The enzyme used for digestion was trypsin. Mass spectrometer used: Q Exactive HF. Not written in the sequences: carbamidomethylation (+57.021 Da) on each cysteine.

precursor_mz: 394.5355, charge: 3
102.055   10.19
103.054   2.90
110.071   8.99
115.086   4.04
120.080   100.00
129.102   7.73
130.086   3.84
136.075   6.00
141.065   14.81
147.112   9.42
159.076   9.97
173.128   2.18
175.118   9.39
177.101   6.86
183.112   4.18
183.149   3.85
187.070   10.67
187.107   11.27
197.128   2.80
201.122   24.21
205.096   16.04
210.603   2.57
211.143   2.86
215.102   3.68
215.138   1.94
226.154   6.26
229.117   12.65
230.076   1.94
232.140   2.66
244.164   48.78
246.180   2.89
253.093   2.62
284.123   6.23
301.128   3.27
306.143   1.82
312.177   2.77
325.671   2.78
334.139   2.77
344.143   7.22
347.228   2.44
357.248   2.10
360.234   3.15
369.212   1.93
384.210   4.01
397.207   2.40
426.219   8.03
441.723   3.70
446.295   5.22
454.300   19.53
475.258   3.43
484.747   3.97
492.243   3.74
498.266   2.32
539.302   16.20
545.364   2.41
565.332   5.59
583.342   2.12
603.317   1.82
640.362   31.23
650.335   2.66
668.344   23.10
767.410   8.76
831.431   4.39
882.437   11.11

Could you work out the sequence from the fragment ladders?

From precursor m/z 394.5355 and charge 3+, the neutral mass comes to 1180.585 Da.

y ions read from the C-terminal end; the starting point is water plus a proton (19.018):
y1 175.118: +156.100 = R
y2 312.177: +137.059 = H
y3 426.219: +114.042 = N
y4 539.302: +113.083 = L/I
y5 668.344: +129.042 = E
y6 767.410: +99.066 = V
y7 882.437: +115.027 = D
From the last y ion to the whole peptide (MH+): 299.15 = a gap consistent with L/I + W

What the steps support is [299.15 Da]DVELNHR; they leave the rest open. L stands for leucine or isoleucine, which have the same mass.

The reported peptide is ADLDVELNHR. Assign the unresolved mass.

ADL weighs 299.148, for the gap of 299.15.
The whole peptide comes to 1180.584 Da, against 1180.585 measured.

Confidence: near certain, 99%
Ions assigned: 175.12: y_1 +R, 312.18: y_2 +H, 426.22: y_3 +N, 539.30: y_4 +L, 668.34: y_5 +E, 767.41: y_6 +V, 384.21: y_6(2+), 882.44: y_7 +D, 441.72: y_7(2+), 498.27: y_8(2+) +L, 187.07: b_2 +AD, 650.34: y_5-18, 325.67: y_5-18(2+), 159.08: a_2, 344.14: DLD internal, 102.06: immonium E, 110.07: immonium H